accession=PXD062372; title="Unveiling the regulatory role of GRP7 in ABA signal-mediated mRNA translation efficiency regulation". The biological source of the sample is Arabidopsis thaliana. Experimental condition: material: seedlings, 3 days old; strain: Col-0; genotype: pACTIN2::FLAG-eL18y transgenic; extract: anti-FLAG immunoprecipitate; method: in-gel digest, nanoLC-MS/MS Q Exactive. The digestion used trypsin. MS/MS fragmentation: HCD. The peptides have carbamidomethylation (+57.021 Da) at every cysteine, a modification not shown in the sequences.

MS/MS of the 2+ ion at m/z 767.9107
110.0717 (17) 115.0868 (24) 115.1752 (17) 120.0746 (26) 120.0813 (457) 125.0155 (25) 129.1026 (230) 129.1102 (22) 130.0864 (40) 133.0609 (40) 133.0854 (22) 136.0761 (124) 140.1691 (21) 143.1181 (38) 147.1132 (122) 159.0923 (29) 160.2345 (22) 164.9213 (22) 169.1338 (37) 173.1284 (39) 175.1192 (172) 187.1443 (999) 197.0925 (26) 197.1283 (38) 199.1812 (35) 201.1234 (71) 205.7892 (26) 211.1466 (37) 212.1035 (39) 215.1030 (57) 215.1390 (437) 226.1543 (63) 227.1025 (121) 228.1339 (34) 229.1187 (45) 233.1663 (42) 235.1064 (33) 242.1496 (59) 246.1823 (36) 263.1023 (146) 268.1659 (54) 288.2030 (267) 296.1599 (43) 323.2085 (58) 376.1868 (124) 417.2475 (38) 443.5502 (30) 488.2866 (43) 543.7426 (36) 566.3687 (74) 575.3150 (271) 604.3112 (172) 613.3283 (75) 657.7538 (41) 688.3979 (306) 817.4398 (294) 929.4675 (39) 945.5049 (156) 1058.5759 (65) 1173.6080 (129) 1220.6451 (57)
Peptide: TLFDLQEISAEIR
Match confidence: 99%
Modifications: none; Chemical formula: C68H111N17O23; Calculated monoisotopic mass: 1533.8039 Da; Error: +1.9 ppm; Cleavages seen: 11 of 12; Neutral mass: 1533.807 Da; Order not shown by the fragments: T1-L2
Peak identities: 120.0813 is F immonium | 173.1284 is int(IS-CO) | 175.1192 is y1 | 187.1443 is a2 | 197.1283 is b2-H2O | 201.1234 is int(IS) | 215.1390 is b2 | 229.1187 is int(DL) | 235.1064 is int(FD-CO) | 242.1496 is int(LQ) | 263.1023 is int(FD) | 288.2030 is y2 | 376.1868 is int(LFD) | 417.2475 is y3 | 488.2866 is y4 | 575.3150 is y5 | 688.3979 is y6 | 817.4398 is y7 | 945.5049 is y8 | 1058.5759 is y9 | 1173.6080 is y10